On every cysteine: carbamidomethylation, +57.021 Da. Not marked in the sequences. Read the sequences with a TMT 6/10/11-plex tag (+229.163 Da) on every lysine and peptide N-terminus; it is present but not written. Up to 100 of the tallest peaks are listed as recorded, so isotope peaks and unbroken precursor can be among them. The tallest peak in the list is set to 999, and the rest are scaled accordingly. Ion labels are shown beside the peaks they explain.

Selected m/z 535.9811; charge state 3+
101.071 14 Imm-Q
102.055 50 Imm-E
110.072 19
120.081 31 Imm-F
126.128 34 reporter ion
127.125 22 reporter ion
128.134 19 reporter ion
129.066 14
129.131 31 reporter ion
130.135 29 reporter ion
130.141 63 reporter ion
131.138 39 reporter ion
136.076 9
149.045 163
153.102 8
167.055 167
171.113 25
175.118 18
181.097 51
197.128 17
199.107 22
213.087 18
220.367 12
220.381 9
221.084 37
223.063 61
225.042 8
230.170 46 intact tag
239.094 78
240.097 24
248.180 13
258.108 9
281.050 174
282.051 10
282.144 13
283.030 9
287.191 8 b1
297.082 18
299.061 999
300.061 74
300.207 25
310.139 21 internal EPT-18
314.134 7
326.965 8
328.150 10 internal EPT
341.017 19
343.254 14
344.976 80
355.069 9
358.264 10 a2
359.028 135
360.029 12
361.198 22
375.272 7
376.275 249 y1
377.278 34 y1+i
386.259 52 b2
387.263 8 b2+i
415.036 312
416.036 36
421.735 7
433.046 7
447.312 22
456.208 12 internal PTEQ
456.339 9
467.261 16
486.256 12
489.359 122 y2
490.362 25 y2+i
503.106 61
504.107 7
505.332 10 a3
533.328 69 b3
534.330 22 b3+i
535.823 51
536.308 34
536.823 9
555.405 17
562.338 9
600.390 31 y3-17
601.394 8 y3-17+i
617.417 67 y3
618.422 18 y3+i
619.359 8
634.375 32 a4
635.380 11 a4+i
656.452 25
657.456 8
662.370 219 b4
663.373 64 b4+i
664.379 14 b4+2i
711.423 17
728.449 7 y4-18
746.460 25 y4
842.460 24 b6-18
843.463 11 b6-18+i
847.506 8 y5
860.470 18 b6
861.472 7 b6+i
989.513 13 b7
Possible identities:
1. GVFEPTEQIK 0.99
Elemental formula: C68[13C]8H122N14[15N]2O21; Calculated mass: 1604.9180 Da; Error: +2.2 ppm; Organism: Oceanidesulfovibrio marinus

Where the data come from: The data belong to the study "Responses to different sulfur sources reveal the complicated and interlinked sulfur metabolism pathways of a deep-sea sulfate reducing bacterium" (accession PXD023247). Derived from Oceanidesulfovibrio marinus. Experimental condition: run type: fraction series; strain: CS1; material: cells. The protease used was trypsin. Spectra were acquired by HCD fragmentation; the instrument was Q Exactive Plus.